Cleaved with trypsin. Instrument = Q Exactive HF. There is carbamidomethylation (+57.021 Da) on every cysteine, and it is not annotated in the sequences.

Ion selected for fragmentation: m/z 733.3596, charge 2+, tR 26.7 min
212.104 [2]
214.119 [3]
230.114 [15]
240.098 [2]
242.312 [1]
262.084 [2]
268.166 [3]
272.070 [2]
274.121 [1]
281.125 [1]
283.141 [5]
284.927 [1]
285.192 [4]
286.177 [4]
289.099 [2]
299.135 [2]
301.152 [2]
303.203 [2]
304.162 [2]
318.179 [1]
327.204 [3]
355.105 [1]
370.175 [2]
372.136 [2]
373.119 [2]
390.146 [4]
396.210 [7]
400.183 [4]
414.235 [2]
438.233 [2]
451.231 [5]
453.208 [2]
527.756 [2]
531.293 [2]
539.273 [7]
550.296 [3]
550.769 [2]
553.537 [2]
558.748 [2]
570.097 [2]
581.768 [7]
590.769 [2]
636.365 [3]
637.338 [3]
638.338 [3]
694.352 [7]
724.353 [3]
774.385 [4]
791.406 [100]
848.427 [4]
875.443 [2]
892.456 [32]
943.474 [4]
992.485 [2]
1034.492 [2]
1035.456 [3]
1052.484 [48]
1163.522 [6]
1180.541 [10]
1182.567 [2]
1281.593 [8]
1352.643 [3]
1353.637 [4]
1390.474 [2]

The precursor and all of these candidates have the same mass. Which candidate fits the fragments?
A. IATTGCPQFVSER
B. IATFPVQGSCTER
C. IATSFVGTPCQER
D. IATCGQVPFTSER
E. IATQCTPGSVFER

E, which is IATQCTPGSVFER. Matching b and y ions: 7 for A, 6 for B, 7 for C, 6 for D and 15 for E.

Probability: 0.99
Fragment ions: TQ-H2O internal 212.104, TQ internal 230.114, CT internal 262.084, b(3)-H2O 268.166, ATQ-H2O internal 283.141, b(3) 286.177, QC internal 289.099, ATQ internal 301.152, y(2) 304.162, TQC-H2O internal 372.136, TQC internal 390.146, y(7)^2 396.210, b(4) 414.235, y(3) 451.231, y(4) 550.296, y(10)-H2O^2 581.768, y(10)^2 590.769, y(5) 637.338, y(6) 694.352, precursor-H2O^2 724.353, y(7)-NH3 774.385, y(7) 791.406, y(8) 892.456, y(9)-NH3 1035.456, y(9) 1052.484, y(10)-NH3 1163.522, y(10) 1180.541, y(11) 1281.593, y(12) 1352.643, y(12) isotope 1353.637